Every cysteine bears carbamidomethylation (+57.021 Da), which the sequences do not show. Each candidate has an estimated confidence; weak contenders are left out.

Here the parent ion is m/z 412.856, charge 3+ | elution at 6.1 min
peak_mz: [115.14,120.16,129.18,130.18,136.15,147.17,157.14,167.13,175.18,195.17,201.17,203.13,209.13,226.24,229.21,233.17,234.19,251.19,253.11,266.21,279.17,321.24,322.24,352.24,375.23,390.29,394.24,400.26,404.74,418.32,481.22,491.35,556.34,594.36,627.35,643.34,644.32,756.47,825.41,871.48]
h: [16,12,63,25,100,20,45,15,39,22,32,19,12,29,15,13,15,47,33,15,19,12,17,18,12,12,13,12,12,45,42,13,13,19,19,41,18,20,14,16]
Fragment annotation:
y1 +K: 147.17
y5: 556.34
y6 +S: 643.34
y6++: 322.24
y7 +L: 756.47
y7+++: 253.11
y8 +D: 871.48
b2 +SD: 203.13
b4 +YD: 481.22
b5 +L: 594.36
y1-H2O: 129.18
a2: 175.18
Y immonium: 136.15
y6 iso1: 644.32
Best hit: SDYDLSSHANK, very strong, 99%
Mods: none | Calculated mass: 1235.5418 Da | Bonds covered: 6 of 10 | Species: Nitrosopumilus maritimus | Observed mass: 1235.546 Da | Residues whose order the peaks leave open: S1-D2, S7-N10

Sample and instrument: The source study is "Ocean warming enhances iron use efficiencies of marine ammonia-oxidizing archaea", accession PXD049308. Source species: Nitrosopumilus maritimus SCM1. The sample: strain: SCM1; material: whole cells; medium: trace metal clean medium with 1 mM ammonia. The enzyme used for digestion was trypsin. The data come from Orbitrap Fusion. Fragment m/z values are accurate only to about 0.5.